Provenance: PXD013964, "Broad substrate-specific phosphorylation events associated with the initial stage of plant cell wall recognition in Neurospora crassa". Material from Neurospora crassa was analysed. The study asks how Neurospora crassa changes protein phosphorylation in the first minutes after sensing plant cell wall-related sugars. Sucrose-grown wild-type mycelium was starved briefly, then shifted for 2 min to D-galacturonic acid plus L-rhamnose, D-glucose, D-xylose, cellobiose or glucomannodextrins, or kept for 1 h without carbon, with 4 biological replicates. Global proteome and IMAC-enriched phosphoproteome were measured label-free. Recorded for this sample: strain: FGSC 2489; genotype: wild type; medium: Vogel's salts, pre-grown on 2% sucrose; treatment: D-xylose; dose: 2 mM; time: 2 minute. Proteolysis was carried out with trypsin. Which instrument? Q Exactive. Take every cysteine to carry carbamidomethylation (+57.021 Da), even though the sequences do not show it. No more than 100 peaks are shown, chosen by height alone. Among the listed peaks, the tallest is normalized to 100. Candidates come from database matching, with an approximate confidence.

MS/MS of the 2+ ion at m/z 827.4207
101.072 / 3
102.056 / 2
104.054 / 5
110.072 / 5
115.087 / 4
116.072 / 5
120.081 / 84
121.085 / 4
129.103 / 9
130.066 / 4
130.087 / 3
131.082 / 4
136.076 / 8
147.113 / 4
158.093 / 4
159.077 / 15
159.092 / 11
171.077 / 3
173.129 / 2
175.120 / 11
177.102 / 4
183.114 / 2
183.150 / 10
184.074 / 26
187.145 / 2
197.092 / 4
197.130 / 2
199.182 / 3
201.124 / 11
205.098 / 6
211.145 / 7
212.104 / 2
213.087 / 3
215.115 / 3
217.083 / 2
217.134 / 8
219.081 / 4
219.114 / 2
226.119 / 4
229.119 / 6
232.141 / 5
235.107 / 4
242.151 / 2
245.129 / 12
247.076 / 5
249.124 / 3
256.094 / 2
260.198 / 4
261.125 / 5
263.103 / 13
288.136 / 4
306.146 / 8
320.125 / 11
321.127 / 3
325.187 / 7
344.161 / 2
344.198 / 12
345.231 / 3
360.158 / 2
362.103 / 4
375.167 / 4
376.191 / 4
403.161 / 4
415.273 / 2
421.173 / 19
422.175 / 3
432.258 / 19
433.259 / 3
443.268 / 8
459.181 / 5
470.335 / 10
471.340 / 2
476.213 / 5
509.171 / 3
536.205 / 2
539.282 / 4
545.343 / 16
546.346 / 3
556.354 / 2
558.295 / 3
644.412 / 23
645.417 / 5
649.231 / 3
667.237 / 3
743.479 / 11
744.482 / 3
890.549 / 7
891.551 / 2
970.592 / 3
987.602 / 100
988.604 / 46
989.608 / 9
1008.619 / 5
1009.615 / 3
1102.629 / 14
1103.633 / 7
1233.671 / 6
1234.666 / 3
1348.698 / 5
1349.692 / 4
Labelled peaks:
175.120  y1
232.141  y2
432.258  y4
545.343  y5
644.412  y6
743.479  y7
890.549  y8
987.602  y9
1102.629  y10
1233.671  y11
1348.698  y12
159.077  b2
306.146  b3
421.173  b4
667.237  b6
158.093  y1-NH3
215.115  y2-NH3
288.136  b3-H2O
403.161  b4-H2O
649.231  b6-H2O
131.082  a2
173.129  int(IS-CO)
177.102  int(GF-CO)
183.114  int(IS-H2O)
201.124  int(IS)
205.098  int(GF)
213.087  int(DP)
217.134  int(PF-CO)
219.081  int(DM-CO)
235.107  int(FD-CO)
245.129  int(PF)
247.076  int(DM)
263.103  int(FD)
320.125  int(GFD)
344.198  int(PFV)
360.158  int(DPF)
362.103  int(DMD)
443.268  int(PFVV)
509.171  int(FDMD)
556.354  int(PFVVI)
104.054  Imm-M
120.081  Imm-F
121.085  Imm-F+i
321.127  int(GFD)+i
422.175  b4+i
433.259  y4+i
546.346  y5+i
645.417  y6+i
744.482  y7+i
891.551  y8+i
988.604  y9+i
989.608  y9+2i
1103.633  y10+i
1234.666  y11+i
1349.692  y12+i
Possible sequences:
- TGFDMDPFVVISLGR (prob. 0.99)
Modifications: none; Theoretical neutral mass: 1652.8232 Da; Explained intensity: 73%; Backbone bonds with an ion: 12 of 14; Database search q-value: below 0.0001; From protein: Phosphatidylserine decarboxylase proenzyme 2 (PSD2, Q1K8E2); Position in protein: 242-256; Order not shown by the fragments: T1-G2, S12-L13